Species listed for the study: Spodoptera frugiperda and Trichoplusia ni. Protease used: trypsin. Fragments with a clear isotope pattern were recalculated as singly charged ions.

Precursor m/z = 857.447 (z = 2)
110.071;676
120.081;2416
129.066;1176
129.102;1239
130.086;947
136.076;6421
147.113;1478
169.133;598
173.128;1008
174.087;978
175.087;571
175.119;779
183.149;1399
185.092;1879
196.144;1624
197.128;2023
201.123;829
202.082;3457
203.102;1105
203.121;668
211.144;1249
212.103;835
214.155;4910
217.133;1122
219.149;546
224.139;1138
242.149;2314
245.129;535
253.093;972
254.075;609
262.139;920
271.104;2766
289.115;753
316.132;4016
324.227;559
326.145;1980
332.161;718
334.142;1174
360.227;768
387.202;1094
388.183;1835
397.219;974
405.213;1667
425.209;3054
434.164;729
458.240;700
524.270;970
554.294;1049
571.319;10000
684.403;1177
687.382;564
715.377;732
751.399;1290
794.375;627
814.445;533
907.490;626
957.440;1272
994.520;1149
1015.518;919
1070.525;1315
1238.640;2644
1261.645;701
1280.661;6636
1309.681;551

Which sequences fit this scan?
QIYAPFSGVGGIVYDK
Confidence: 0.99
Competing matches: none

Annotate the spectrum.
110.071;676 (n/a)
120.081;2416 (F immonium)
129.066;1176 (n/a)
129.102;1239 (y(1)-H2O)
130.086;947 (y(1)-NH3)
136.076;6421 (Y immonium)
147.113;1478 (y(1))
169.133;598 (n/a)
173.128;1008 (n/a)
174.087;978 (n/a)
175.087;571 (n/a)
175.119;779 (n/a)
183.149;1399 (n/a)
185.092;1879 (n/a)
196.144;1624 (n/a)
197.128;2023 (n/a)
201.123;829 (n/a)
202.082;3457 (n/a)
203.102;1105 (n/a)
203.121;668 (n/a)
211.144;1249 (n/a)
212.103;835 (n/a)
214.155;4910 (a(2))
217.133;1122 (n/a)
219.149;546 (n/a)
224.139;1138 (b(2)-H2O)
242.149;2314 (b(2))
245.129;535 (n/a)
253.093;972 (n/a)
254.075;609 (n/a)
262.139;920 (y(2))
271.104;2766 (n/a)
289.115;753 (n/a)
316.132;4016 (n/a)
324.227;559 (n/a)
326.145;1980 (n/a)
332.161;718 (YAP internal)
334.142;1174 (n/a)
360.227;768 (n/a)
387.202;1094 (b(3)-H2O)
388.183;1835 (b(3)-NH3)
397.219;974 (n/a)
405.213;1667 (b(3))
425.209;3054 (n/a)
434.164;729 (n/a)
458.240;700 (b(4)-H2O)
524.270;970 (y(4))
554.294;1049 (n/a)
571.319;10000 (n/a)
684.403;1177 (n/a)
687.382;564 (n/a)
715.377;732 (n/a)
751.399;1290 (y(7))
794.375;627 (n/a)
814.445;533 (n/a)
907.490;626 (y(9))
957.440;1272 (n/a)
994.520;1149 (y(10))
1015.518;919 (n/a)
1070.525;1315 (n/a)
1238.640;2644 (y(12))
1261.645;701 (n/a)
1280.661;6636 (n/a)
1309.681;551 (y(13))

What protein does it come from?
SFRICE_007953 (SFRICE_007953, A0A2H1VS36, Spodoptera frugiperda), residues 335 to 350; number of other genes with the same peptide: 2.

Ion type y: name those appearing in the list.
y1, y2, y4, y7, y9, y10, y12 and y13.

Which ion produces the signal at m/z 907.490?
That peak, m/z 907.490, is y(9): the last 9 residues (GVGGIVYDK), charge 1+.

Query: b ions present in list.
b2 and b3.